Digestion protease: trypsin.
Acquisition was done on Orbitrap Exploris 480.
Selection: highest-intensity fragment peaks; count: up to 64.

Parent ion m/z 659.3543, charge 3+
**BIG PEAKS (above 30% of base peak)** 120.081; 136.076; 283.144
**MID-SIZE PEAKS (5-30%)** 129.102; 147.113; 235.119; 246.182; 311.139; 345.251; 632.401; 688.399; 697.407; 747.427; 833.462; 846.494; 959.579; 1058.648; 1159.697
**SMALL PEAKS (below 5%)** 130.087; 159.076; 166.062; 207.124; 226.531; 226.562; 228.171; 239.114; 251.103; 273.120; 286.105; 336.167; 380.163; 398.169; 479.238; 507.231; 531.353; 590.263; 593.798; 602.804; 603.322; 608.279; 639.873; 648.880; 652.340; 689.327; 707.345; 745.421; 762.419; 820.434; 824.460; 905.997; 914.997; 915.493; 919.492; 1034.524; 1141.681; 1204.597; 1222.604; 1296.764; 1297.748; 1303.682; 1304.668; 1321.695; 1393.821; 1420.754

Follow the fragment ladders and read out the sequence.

The precursor, m/z 659.3543 with charge state 3+, has neutral mass 1975.041 Da.

y series, read from the C-terminus, beginning at water plus a proton (19.018):
y1 147.113: +128.095 = K
y2 246.182: +99.069 = V
y3 345.251: +99.069 = V
y5 531.353: +186.102 = a gap (could be S + V, in either order)
y6 632.401: +101.048 = T
y7 747.427: +115.026 = D
y8 846.494: +99.067 = V
y9 959.579: +113.085 = L/I
y10 1058.648: +99.069 = V
y11 1159.697: +101.049 = T
y12 1296.764: +137.067 = H
y13 1393.821: +97.057 = P
What remains between the final y ion and the whole peptide (MH+)? 582.23 = a stretch that the mass alone does not identify

b series, reading in from the N-terminus, initial value a proton (1.007):
b2 311.139: +310.132 = a gap (could be F + Y, in either order)
b3 398.169: +87.030 = S

The complement of y 1393.821 lies 185.07 from b 398.169: a gap (could be A + N, or G + Q, in either order)

These singly charged ions give only part of the sequence: [310.132]S[185.07]PHTVLVDT[186.102]VVK. Each L may be isoleucine.

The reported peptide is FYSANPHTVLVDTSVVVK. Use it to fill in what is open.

The gap of 310.132 is FY, calculated 310.132.
The gap of 185.07 is AN, calculated 185.080.
The gap of 186.102 is SV, calculated 186.100.
The whole peptide comes to 1975.041 Da, against 1975.041 measured.

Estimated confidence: high
Annotation:
- y1 +K, 147.113
- y2 +V, 246.182
- y3 +V, 345.251
- y5 +SV, 531.353
- y6 +T, 632.401
- y7 +D, 747.427
- y8 +V, 846.494
- y9 +L, 959.579
- y10 +V, 1058.648
- y11 +T, 1159.697
- y12 +H, 1296.764
- y12++, 648.880
- y13 +P, 1393.821
- y13++, 697.407
- y16++ +SAN, 833.462
- y17++ +Y, 914.997
- b2 +FY, 311.139
- b3 +S, 398.169
- y1-H2O, 129.102
- y1-NH3, 130.087
- y2-H2O, 228.171
- y11-H2O, 1141.681
- y12-H2O++, 639.873
- y13-H2O++, 688.399
- y14-H2O++, 745.421
- y16-H2O++, 824.460
- y17-H2O++, 905.997
- b3-H2O, 380.163
- a2, 283.144
- internal SA, 159.076
- internal PH-CO, 207.124
- internal PH, 235.119
- internal HT, 239.114
- internal YS, 251.103
- internal SAN, 273.120
- internal PHT, 336.167
- immonium F, 120.081
- immonium Y, 136.076
- y17++ isotope, 915.493